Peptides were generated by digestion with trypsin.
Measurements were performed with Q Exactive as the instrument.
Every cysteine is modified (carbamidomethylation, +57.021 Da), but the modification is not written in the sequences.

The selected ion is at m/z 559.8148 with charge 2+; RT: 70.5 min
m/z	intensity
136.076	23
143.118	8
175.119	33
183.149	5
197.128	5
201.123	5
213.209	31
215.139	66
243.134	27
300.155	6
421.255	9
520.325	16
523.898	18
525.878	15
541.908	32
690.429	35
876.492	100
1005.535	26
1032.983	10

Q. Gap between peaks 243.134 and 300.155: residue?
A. Observed difference: 57.021. Matching residue: glycine (G). Residue mass: 57.021.

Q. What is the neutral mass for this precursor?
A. Computed: 1117.615 Da. Method: (m/z − 1.00728) × 2.

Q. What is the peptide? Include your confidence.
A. LEGEGLVVFR
ID confidence: 0.99
Competing matches: none

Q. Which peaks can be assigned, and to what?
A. 876.492 -> y8; 215.139 -> a2; 690.429 -> y6; 175.119 -> y1; 243.134 -> b2; 1005.535 -> y9; 520.325 -> y4; 421.255 -> y3; 300.155 -> b3

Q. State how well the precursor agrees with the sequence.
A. Calculated m/z: 559.8139; error: +1.7 ppm.

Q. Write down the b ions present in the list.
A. b2 and b3.

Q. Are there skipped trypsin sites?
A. Count: 0.